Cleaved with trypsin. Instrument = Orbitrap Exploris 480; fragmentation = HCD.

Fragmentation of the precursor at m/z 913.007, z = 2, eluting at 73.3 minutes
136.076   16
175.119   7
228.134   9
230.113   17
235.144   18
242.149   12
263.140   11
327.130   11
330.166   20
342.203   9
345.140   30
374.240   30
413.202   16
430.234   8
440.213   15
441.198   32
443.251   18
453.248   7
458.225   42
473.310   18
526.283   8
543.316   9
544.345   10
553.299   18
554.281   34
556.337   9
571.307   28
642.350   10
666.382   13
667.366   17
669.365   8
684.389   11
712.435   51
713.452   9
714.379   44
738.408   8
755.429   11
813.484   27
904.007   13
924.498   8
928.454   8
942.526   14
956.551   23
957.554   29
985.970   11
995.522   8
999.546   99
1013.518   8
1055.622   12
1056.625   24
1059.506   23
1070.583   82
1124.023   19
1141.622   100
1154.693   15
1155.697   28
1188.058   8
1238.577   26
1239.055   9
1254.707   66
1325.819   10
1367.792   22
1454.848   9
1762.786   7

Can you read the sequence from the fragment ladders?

The precursor m/z of 913.007 at charge 2+ translates to a neutral mass of 1823.999 Da.

y fragments, read from the C-terminus, starting with one water and one proton (19.018):
y(n) 374.240: +355.222 = a stretch of undetermined residues
y(n) 473.310: +99.070 = V
y(n) 544.345: +71.035 = A
y(n) 712.435: +168.090 = a mass that would fit A + P
y(n) 813.484: +101.049 = T
y(n) 942.526: +129.042 = E
y(n) 999.546: +57.020 = G
y(n) 1070.583: +71.037 = A
y(n) 1141.622: +71.039 = A
y(n) 1254.707: +113.085 = L/I
y(n) 1367.792: +113.085 = L/I
Last y -> MH+ (whole peptide): 457.21 = a stretch of undetermined residues

b ladder from the N-terminus, baseline proton = 1.007:
b2 230.113: +229.106 = a mass that would fit Q + T
b3 345.140: +115.027 = D
b4 458.225: +113.085 = L/I
b5 571.307: +113.082 = L/I
b6 684.389: +113.082 = L/I
b7 755.429: +71.040 = A

Reading, N- to C-terminus: <gap 229.106>DLLLAAGET<gap 168.090>AV<gap 355.222> (unresolved stretches are given as masses). L = Leu or Ile.

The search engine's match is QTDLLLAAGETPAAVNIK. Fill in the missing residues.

229.106 = QT (calculated 229.106)
168.090 = PA (calculated 168.090)
355.222 = NIK (calculated 355.222)
The whole peptide comes to 1823.999 Da, against 1823.999 measured.

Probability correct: 99%
Peak assignments: 374.240 -> y3, 473.310 -> y4, 544.345 -> y5, 712.435 -> y7, 813.484 -> y8, 942.526 -> y9, 999.546 -> y10, 1070.583 -> y11, 1141.622 -> y12, 1254.707 -> y13, 1367.792 -> y14, 230.113 -> b2, 345.140 -> b3, 458.225 -> b4, 571.307 -> b5, 684.389 -> b6, 755.429 -> b7, 327.130 -> b3-H2O, 440.213 -> b4-H2O, 441.198 -> b4-NH3, 553.299 -> b5-H2O, 554.281 -> b5-NH3, 666.382 -> b6-H2O, 667.366 -> b6-NH3, 738.408 -> b7-NH3, 543.316 -> a5, 904.007 -> precursor-H2O++, 228.134 -> int(NI), 242.149 -> int(AAV), 330.166 -> int(TDL), 342.203 -> int(DLL), 443.251 -> int(TDLL), 453.248 -> int(PAAVN)